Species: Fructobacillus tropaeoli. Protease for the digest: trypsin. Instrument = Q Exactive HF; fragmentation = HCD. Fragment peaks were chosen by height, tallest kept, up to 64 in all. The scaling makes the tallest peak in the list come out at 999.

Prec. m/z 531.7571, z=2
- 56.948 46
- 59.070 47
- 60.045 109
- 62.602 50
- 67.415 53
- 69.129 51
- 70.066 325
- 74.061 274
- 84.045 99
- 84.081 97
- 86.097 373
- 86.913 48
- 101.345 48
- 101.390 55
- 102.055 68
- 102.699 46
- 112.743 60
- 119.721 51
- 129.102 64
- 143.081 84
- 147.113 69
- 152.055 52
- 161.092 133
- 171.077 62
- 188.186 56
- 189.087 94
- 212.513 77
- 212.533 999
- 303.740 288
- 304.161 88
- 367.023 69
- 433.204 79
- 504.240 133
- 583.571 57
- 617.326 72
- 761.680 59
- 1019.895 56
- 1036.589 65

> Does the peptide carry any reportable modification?
No, nothing to report.

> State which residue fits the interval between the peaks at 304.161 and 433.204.
The difference is 129.043, which corresponds to glutamate (E), residue mass 129.043.

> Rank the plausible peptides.
* TSEQLAEER: 0.99

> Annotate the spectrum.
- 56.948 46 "unassigned"
- 59.070 47 "unassigned"
- 60.045 109 "Imm-S"
- 62.602 50 "unassigned"
- 67.415 53 "unassigned"
- 69.129 51 "unassigned"
- 70.066 325 "unassigned"
- 74.061 274 "a1"
- 84.045 99 "Imm-E-H2O"
- 84.081 97 "unassigned"
- 86.097 373 "Imm-L/I"
- 86.913 48 "unassigned"
- 101.345 48 "unassigned"
- 101.390 55 "unassigned"
- 102.055 68 "Imm-E"
- 102.699 46 "unassigned"
- 112.743 60 "unassigned"
- 119.721 51 "unassigned"
- 129.102 64 "unassigned"
- 143.081 84 "unassigned"
- 147.113 69 "unassigned"
- 152.055 52 "unassigned"
- 161.092 133 "a2"
- 171.077 62 "b2-H2O"
- 188.186 56 "unassigned"
- 189.087 94 "b2"
- 212.513 77 "unassigned"
- 212.533 999 "unassigned"
- 303.740 288 "unassigned"
- 304.161 88 "y2"
- 367.023 69 "unassigned"
- 433.204 79 "y3"
- 504.240 133 "y4"
- 583.571 57 "unassigned"
- 617.326 72 "y5"
- 761.680 59 "unassigned"
- 1019.895 56 "unassigned"
- 1036.589 65 "unassigned"